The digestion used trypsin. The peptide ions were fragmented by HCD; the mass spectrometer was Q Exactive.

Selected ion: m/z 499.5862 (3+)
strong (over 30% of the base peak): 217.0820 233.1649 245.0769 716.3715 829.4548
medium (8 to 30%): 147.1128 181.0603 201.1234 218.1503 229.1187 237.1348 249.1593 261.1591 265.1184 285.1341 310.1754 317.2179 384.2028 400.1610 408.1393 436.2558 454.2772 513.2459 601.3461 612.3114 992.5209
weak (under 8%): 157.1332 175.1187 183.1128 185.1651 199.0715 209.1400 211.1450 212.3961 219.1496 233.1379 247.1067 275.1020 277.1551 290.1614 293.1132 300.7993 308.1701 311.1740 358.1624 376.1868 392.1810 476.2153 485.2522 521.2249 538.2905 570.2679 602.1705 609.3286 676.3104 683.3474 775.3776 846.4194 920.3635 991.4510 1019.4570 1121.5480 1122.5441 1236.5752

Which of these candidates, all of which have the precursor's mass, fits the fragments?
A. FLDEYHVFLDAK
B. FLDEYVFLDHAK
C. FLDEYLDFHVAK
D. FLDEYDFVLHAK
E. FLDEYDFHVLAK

Result: C, FLDEYLDFHVAK.

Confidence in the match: firm
Fragment ions: 147.11 y1 | 201.12 y2-NH3 | 209.14 HV-CO internal | 217.08 DE-CO internal | 218.15 y2 | 229.12 LD internal | 233.16 a2 | 237.13 HV internal | 245.08 DE internal | 249.16 YL-CO internal | 261.16 b2 | 265.12 EY-CO internal | 275.10 EY-H2O internal | 277.16 YL internal | 285.13 FH internal | 293.11 EY internal | 308.17 HVA internal | 317.22 y3 | 358.16 LDE internal | 376.19 b3 | 384.20 FHV internal | 392.18 YLD internal | 400.16 DFH internal | 408.14 DEY internal | 454.28 y4 | 513.25 LDFH internal | 521.22 LDEY internal | 601.35 y5 | 716.37 y6 | 829.45 y7 | 992.52 y8